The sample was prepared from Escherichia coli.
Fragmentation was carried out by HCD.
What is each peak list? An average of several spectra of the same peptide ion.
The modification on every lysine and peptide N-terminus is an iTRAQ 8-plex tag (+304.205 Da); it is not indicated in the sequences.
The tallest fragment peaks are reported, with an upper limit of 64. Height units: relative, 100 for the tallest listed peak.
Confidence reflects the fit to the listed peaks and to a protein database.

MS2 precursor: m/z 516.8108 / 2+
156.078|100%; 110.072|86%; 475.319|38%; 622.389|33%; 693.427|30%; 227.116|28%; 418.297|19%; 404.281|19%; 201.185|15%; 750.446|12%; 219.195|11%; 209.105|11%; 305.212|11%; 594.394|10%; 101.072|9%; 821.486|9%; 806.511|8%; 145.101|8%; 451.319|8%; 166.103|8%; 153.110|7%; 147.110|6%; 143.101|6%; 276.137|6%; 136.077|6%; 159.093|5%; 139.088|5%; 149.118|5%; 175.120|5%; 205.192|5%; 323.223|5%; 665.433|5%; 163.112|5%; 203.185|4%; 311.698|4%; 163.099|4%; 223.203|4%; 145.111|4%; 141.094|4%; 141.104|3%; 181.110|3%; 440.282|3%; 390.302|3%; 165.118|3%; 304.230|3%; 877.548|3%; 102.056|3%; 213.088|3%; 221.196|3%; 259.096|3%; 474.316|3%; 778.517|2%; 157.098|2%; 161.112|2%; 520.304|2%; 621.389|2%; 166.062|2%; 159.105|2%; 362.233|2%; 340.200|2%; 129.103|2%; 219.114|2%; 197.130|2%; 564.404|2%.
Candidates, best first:
- LGFAIAH, probability 99%
Chemical formula: C42[13C]7H77N12[15N]O11 | Calculated mass: 1031.6071 Da | Backbone bonds with an ion: 6 of 6 | From protein: NADH-quinone oxidoreductase subunit G (nuoG, P33602) | Residues: 457-463 | Stretches of unproven order: none
Marked peaks: y1 (156.078) | immonium H (110.072) | b2 (475.319) | b3 (622.389) | b4 (693.427) | y2 (227.116) | b1 (418.297) | y2-H2O (209.105) | intact tag (305.212) | a3 (594.394) | b5 (806.511) | GFA internal (276.137) | a4 (665.433) | a1 (390.302) | b6 (877.548) | a5 (778.517) | y3 (340.200) | FA internal (219.114)